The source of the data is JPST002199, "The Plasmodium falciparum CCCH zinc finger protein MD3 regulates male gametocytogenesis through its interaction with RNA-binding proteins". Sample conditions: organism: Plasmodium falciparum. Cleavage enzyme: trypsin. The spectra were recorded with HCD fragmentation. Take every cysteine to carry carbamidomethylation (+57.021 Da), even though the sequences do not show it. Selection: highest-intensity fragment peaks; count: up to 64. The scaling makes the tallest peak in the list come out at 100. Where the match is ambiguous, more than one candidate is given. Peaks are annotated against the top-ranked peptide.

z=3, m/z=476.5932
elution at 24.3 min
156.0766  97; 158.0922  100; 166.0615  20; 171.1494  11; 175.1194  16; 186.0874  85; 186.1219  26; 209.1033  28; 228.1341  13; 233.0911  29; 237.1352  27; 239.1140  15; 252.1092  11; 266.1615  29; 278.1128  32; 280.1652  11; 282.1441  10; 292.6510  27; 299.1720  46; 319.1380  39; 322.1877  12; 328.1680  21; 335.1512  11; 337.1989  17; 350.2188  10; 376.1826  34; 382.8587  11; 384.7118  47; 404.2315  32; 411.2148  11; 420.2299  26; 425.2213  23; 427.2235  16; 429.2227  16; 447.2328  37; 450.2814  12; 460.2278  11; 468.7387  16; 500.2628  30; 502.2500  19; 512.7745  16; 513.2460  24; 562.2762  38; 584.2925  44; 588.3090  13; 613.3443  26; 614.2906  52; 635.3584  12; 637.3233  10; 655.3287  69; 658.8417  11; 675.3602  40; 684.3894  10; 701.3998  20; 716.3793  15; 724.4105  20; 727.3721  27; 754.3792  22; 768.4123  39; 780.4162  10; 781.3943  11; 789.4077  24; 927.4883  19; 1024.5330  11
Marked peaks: 376.18 y3 +NDK; 513.25 y4 +H; 614.29 y5 +T; 727.37 y6 +I; 927.49 y8 +SL; 1024.53 y9 +P; 512.77 y9^2; 404.23 b4; 588.31 b6 +PS; 701.40 b7 +L
Ranking:
  AGKFPSLITHNDK (0.90)
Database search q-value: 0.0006; Residues whose order the peaks leave open: A1-F4, N11-K13